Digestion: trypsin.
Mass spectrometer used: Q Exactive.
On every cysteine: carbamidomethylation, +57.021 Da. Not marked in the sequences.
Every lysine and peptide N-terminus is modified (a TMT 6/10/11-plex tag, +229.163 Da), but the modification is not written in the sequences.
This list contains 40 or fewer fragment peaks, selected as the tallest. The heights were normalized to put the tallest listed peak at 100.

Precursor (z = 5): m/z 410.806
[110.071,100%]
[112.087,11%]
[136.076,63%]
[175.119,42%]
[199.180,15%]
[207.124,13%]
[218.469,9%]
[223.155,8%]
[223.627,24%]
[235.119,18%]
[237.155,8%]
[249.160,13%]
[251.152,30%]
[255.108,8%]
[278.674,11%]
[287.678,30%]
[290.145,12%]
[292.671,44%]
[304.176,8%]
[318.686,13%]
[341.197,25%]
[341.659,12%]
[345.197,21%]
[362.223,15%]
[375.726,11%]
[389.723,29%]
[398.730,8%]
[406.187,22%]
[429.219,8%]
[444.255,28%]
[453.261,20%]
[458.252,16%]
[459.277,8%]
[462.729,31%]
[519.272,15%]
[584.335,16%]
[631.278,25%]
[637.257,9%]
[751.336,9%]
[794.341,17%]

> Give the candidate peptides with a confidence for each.
DRT[Phospho]PPHLLYSDRDR
ID confidence: very high

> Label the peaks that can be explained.
m/z 110.071: imm H
m/z 112.087: imm R-NH3
m/z 136.076: imm Y
m/z 175.119: y1+
m/z 207.124: int(PH-CO)
m/z 223.627: y3++
m/z 235.119: int(PH)
m/z 251.152: b2++
m/z 290.145: y2+
m/z 292.671: b3-H3PO4++
m/z 341.197: b4-H3PO4++
m/z 341.659: b3++
m/z 345.197: b1+
m/z 389.723: b5-H3PO4++
m/z 406.187: y6++
m/z 429.219: y3-NH3+
m/z 458.252: b6-H3PO4++
m/z 462.729: y7++
m/z 519.272: y8++
m/z 584.335: b3-H3PO4+
m/z 631.278: y5-NH3+
m/z 794.341: y6-NH3+

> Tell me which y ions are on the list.
y1, y2, y3, y6, y7 and y8.

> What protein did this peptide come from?
Putative RNA-binding protein 15B (RBM15B, Q8NDT2), residues 530 to 543.